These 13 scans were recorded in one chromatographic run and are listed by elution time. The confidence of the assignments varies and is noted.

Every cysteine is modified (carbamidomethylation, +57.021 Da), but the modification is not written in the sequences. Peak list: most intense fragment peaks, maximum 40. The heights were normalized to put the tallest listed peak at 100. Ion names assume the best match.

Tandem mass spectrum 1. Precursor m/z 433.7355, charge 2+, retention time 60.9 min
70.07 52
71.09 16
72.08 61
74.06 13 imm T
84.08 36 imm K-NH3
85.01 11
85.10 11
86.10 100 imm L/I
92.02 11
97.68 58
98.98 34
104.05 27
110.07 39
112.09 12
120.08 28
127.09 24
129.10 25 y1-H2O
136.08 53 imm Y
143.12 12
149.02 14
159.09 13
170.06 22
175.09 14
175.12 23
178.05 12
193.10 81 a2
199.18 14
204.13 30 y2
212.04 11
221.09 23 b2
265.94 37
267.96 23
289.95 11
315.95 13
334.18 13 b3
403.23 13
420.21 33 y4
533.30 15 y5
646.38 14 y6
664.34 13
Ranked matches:
1. GYLITDGK (prob. 99%)
Elemental formula: C39H63N9O13 | Theoretical neutral mass: 865.4545 Da | Mass error: +2.2 ppm | Order not fixed by the main ion series: G1-Y2, T5-D6, G7-K8

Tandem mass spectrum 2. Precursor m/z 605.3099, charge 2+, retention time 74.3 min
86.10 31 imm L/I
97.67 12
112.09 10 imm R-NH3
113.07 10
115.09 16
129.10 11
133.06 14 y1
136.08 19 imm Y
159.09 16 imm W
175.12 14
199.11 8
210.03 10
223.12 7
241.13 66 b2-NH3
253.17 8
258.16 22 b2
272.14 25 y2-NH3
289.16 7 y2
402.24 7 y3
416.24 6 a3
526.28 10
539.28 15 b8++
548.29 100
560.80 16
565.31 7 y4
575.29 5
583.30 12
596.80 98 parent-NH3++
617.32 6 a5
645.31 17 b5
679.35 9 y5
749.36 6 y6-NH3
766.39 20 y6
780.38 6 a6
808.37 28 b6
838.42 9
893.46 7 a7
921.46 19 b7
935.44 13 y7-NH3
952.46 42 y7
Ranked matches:
1. TRWSNYLRN (prob. 99%)
Elemental formula: C53H80N18O15 | Theoretical neutral mass: 1208.6051 Da | Mass error: +0.2 ppm | Order not fixed by the main ion series: T1-R2

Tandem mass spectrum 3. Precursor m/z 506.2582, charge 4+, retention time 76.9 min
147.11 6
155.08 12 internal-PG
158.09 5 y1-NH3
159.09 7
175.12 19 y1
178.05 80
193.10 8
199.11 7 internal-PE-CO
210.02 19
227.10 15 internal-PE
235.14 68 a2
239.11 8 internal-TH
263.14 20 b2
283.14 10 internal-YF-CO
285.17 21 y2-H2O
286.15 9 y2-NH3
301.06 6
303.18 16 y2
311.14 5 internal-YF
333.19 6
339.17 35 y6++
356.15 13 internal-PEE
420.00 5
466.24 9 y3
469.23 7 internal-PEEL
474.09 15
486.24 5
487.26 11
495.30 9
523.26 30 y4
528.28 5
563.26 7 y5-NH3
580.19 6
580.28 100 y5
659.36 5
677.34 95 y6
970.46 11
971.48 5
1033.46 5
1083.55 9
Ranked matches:
1. VYFTHTKPEELPGGYQR (prob. 90%)
Elemental formula: C93H136N24O27 | Theoretical neutral mass: 2021.0007 Da | Mass error: +1.5 ppm | Order not fixed by the main ion series: V1-Y2, F3-L11

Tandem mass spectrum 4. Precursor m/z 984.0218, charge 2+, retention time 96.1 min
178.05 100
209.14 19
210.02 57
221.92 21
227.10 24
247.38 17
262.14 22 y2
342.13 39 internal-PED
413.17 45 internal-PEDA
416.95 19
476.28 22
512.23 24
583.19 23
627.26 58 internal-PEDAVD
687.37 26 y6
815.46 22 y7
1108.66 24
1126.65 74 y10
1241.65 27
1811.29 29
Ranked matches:
1. LTPEDAVDPLTKPTNIDK (prob. 90%)
Elemental formula: C86H143N21O31 | Theoretical neutral mass: 1966.0259 Da | Mass error: +1.6 ppm | Order not fixed by the main ion series: L1-D8, P9-T11, P13-I16, D17-K18

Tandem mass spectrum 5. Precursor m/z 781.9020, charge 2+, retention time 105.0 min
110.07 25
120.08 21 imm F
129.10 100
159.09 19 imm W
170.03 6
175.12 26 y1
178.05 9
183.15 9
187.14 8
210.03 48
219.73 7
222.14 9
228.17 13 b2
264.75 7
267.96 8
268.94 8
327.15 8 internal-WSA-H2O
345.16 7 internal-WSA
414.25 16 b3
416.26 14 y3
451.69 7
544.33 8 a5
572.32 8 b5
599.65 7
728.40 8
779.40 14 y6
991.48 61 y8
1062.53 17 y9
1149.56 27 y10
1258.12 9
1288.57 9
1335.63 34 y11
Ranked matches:
1. KVWSAPDFTDQLR (prob. 99%)
Elemental formula: C71H107N19O21 | Theoretical neutral mass: 1561.7889 Da | Mass error: +0.4 ppm | Order not fixed by the main ion series: K1-V2, P6-D7, F8-D10, Q11-L12

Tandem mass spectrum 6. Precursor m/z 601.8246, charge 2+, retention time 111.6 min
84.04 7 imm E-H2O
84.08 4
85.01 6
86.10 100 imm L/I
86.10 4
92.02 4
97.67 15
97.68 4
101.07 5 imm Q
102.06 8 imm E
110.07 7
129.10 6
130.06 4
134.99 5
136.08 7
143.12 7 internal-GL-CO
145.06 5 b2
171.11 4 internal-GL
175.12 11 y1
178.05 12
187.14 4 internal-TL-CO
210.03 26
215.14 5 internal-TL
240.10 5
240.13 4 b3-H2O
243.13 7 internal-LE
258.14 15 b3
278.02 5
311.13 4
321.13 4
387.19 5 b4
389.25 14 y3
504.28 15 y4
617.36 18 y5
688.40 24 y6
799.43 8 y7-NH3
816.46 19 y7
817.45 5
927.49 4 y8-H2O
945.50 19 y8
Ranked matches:
1. SGLEQALDTLR (prob. 99%)
Elemental formula: C50H87N15O19 | Theoretical neutral mass: 1201.6303 Da | Mass error: +3.6 ppm | Order not fixed by the main ion series: S1-G2, T9-L10

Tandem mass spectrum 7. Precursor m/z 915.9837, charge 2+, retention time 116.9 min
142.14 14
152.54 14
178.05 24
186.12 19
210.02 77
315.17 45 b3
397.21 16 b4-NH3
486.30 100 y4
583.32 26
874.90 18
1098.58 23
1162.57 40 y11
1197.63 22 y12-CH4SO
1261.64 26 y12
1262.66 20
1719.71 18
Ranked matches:
1. SLNVGVVGM[Oxidation]GNMGIPITR (prob. 30%)
2. SLNVGVVGMGNM[Oxidation]GIPITR (prob. 30%)
These differ only in where the modification sits.

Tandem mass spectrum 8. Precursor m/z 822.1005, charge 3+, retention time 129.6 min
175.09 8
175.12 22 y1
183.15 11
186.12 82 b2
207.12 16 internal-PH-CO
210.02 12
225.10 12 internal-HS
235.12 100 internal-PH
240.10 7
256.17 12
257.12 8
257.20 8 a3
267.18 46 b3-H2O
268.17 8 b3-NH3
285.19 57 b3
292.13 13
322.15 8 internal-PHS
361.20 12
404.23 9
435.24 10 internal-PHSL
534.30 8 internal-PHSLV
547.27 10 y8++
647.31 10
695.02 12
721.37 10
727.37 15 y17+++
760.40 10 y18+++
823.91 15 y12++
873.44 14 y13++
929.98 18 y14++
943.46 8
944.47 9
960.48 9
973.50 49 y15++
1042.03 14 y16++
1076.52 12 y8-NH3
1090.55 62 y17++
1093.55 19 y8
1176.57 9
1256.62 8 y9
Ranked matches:
1. GKVPHSLVYNIYPYLEEMRR (prob. 99%)
Elemental formula: C113H174N30O30S | Theoretical neutral mass: 2463.2733 Da | Mass error: +2.6 ppm | Order not fixed by the main ion series: G1-K2, Y9-I11, P13-R19

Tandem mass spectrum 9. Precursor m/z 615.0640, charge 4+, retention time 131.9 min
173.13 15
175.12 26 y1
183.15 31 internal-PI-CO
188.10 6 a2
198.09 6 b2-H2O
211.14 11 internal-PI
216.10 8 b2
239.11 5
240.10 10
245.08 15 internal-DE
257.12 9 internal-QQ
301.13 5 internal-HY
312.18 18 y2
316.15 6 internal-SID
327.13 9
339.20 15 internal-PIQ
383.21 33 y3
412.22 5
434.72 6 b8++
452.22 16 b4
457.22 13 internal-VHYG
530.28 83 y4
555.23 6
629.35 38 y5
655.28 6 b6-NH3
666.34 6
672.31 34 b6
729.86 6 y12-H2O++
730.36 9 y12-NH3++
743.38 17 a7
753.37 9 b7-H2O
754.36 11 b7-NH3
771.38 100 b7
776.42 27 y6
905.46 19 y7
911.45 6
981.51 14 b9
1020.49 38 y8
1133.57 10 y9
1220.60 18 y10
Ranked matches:
1. NTVHYGVPIQQSIDEFVFAHR (prob. 99%)
Elemental formula: C112H165N31O32 | Theoretical neutral mass: 2456.2237 Da | Mass error: +1.3 ppm | Order not fixed by the main ion series: N1-T2, V3-H4, Y5-G6

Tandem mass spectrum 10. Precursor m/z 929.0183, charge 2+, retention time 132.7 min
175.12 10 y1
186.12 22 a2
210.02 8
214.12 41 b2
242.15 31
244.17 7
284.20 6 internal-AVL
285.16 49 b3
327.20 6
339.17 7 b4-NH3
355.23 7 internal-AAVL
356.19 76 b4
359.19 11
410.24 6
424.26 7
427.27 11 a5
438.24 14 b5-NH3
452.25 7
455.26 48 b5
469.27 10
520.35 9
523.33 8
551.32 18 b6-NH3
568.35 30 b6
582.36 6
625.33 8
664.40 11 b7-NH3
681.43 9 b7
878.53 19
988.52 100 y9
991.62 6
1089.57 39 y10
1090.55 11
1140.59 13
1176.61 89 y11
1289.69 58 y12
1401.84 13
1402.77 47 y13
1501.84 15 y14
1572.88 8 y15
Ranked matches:
1. NVAAVLLSTPTAAMTLQR (prob. 99%)
Elemental formula: C80H141N23O25S | Theoretical neutral mass: 1856.0190 Da | Mass error: +1.7 ppm | Order not fixed by the main ion series: N1-V2, P10-Q17
Looks chimeric with: LQNTPDVVLPPLVIPDK (2+), giving b2 242.15, y3 359.19, y8 878.53, y9 991.62, y13 1401.84

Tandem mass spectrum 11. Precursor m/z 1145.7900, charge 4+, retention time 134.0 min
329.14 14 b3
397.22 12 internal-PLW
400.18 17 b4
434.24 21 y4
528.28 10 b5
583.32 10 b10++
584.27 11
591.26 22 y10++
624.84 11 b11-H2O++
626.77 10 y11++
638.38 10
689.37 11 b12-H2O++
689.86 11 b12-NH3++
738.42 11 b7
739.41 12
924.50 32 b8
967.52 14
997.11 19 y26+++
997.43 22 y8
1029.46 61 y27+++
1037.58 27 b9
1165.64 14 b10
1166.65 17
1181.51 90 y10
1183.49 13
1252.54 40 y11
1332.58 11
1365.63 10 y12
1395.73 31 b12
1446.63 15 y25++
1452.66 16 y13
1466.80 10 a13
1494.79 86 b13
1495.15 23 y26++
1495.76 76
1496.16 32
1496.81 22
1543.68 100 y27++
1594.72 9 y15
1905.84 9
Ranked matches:
1. VNDAKPLWLQTEVPPPYEGTFQEWCAASLAPSCCKDTASR (prob. 90%)
Elemental formula: C201H303N53O64S3 | Theoretical neutral mass: 4579.1247 Da | Mass error: +1.4 ppm | Order not fixed by the main ion series: V1-D3, P6-L7, T11-E12, P16-C25, P31-S32, C33-D36, T37-R40

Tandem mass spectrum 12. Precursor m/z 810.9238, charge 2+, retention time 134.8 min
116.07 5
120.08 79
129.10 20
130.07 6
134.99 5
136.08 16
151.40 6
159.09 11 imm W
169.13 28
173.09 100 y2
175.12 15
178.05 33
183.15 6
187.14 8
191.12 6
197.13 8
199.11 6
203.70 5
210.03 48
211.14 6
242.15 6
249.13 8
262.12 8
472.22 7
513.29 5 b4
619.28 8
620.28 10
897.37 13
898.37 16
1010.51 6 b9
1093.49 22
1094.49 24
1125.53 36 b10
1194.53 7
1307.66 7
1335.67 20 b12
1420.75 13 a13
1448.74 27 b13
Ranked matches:
1. RLGWPVDADDPLIPG (prob. 90%)
Elemental formula: C74H113N19O22 | Theoretical neutral mass: 1619.8308 Da | Mass error: +1.4 ppm | Order not fixed by the main ion series: R1-W4, P5-D9, P11-L12, P14-G15
Looks chimeric with: EPKDWAFNVFTPVYDFCHR (3+), giving y1 175.12, y4 619.28, y6 897.37, y8 1093.49, y9 1194.53

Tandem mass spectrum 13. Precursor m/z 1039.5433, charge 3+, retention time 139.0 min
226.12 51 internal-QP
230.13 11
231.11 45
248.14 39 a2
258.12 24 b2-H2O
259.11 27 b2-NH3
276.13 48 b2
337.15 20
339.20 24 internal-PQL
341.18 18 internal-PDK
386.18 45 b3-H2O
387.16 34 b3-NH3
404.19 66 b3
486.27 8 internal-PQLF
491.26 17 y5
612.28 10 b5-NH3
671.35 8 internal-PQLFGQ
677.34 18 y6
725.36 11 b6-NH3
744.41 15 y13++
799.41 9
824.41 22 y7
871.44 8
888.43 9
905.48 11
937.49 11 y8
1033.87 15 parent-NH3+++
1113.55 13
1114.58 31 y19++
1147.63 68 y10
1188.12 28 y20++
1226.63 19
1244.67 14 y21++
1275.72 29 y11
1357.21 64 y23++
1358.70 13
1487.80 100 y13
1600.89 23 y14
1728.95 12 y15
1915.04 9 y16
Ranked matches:
1. QFQPQLFGQQWQLPDKPLLFWGTGTR (prob. 99%)
Elemental formula: C148H214N38O37 | Theoretical neutral mass: 3115.6032 Da | Mass error: +1.6 ppm | Order not fixed by the main ion series: Q1-F2, P4-Q5, G8-Q10, P14-D15, P17-L18, G22-R26

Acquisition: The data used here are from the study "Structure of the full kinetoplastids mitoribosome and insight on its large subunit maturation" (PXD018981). Species listed for the study: Leishmania tarentolae and Trypanosoma cruzi cruzi. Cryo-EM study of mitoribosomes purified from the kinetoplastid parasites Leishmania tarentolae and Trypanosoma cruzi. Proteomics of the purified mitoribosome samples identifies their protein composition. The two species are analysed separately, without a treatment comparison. Proteins were subjected to digestion with trypsin. Note that the data were acquired on Q Exactive with HCD fragmentation.